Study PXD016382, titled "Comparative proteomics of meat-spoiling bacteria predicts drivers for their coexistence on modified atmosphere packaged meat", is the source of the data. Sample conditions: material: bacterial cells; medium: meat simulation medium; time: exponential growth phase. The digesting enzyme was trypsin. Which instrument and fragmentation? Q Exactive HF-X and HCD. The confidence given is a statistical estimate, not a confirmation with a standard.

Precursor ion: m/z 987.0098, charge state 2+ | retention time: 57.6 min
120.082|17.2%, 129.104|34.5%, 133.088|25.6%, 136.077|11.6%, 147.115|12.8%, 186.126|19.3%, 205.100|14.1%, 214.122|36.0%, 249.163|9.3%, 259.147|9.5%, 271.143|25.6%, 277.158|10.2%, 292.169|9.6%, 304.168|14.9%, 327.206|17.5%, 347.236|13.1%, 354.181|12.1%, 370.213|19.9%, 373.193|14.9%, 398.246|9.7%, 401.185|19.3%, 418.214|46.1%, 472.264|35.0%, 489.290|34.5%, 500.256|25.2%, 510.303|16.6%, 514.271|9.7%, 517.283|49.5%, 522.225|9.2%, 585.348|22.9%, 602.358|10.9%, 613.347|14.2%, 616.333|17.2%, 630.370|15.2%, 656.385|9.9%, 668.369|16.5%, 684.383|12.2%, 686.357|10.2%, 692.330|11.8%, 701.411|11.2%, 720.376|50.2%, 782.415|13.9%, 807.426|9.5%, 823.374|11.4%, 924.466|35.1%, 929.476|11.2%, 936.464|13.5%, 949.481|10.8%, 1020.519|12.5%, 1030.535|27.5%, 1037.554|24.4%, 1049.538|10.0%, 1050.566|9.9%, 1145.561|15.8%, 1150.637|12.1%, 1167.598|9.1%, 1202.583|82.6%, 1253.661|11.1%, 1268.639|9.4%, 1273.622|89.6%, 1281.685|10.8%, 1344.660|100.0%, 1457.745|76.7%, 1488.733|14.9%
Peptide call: YKDDGLMILGFPSNQFK
Probability correct: 0.99
Modified residues: none | Elemental formula: C91H137N21O26S | Calculated mass: 1971.9764 Da | Mass error: +14.5 ppm | Bond coverage: 8 of 16 | Observed mass: 1972.005 Da
Explained peaks: 147.115 -> y1, 720.376 -> y6, 924.466 -> y8, 1037.554 -> y9, 1150.637 -> y10, 1281.685 -> y11, 292.169 -> b2, 522.225 -> b4, 692.330 -> b6, 823.374 -> b7, 936.464 -> b8, 1049.538 -> b9, 129.104 -> y1-H2O, 277.158 -> y2-NH3, 1020.519 -> y9-NH3, 120.082 -> imm. F, 136.077 -> imm. Y